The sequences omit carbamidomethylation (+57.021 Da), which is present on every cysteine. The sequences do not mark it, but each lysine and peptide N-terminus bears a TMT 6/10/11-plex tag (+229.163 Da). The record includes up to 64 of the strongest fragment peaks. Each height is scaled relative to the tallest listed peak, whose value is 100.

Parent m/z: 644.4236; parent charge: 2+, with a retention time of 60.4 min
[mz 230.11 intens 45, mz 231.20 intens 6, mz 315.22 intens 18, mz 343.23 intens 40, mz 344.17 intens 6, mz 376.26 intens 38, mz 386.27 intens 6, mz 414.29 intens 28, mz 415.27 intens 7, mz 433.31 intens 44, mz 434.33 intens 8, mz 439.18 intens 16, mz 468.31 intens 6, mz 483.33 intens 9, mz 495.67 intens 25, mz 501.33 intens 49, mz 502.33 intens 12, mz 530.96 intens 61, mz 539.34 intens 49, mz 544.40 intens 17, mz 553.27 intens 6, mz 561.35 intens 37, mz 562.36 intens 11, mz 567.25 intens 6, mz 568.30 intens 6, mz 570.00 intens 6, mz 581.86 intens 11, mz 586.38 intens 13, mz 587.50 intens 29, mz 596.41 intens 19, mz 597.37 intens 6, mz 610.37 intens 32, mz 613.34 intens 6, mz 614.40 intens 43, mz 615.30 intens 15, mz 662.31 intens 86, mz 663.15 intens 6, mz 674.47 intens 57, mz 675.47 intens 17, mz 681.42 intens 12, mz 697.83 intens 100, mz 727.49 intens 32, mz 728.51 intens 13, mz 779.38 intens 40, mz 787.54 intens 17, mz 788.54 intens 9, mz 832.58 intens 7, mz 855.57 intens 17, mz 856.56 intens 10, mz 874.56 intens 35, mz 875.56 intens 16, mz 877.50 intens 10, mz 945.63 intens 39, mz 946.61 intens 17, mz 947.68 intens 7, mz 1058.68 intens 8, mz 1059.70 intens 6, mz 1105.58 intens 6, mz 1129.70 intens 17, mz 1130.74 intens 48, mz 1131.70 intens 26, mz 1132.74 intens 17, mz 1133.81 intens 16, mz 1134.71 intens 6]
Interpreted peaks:
a1+ 315.22
b1+ 343.23
y1+ 376.26
a2+ 386.27
b2+ 414.29
y2+ 433.31
y2+ 13C 434.33
b3-H2O+ 483.33
b3+ 501.33
b3+ 13C 502.33
y3-NH3+ 544.40
y3+ 561.35
y3+ 13C 562.36
a4+ 586.38
b4-H2O+ 596.41
b4-H2O+ 13C 597.37
b4+ 614.40
b4+ 13C 615.30
y4+ 674.47
y4+ 13C 675.47
b5+ 727.49
b5+ 13C 728.51
y5+ 787.54
y5+ 13C 788.54
b6+ 855.57
y6+ 874.56
y6+ 13C 875.56
y7+ 945.63
y7+ 13C 946.61
Rank 1: LASILQGK [firm, 99%]
PTMs: only the fixed ones; Calculated monoisotopic mass: 1286.8328 Da; Share of listed intensity explained: 48%; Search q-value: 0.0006; From protein: Alanine--tRNA ligase (PECAL_5P04600, A0A8J2X5F8); Neutral mass: 1286.833 Da; Order not shown by the fragments: none

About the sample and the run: This sample is of Pelagomonas calceolata origin. The study examines how the marine pelagophyte Pelagomonas calceolata acclimates to combined iron and light limitation. Cultures grown at high or low light and iron replete, deplete, or iron-resupplied were sampled at day and night for TMT-labelled proteomics, pooled into five TMT 10-plex sets with internal reference channels and fractionated by high-pH chromatography. The sample: strain: CCMP1756; material: cells; medium: Aquil synthetic seawater; mixed conditions: iron replete, deplete and resupply at high and low light, day and night, plus pooled reference; fraction: 4. Proteins were subjected to digestion with trypsin. Fragmentation was carried out by CID, with LTQ Orbitrap Velos as the instrument. Expect fragment mass errors of up to 0.5 m/z.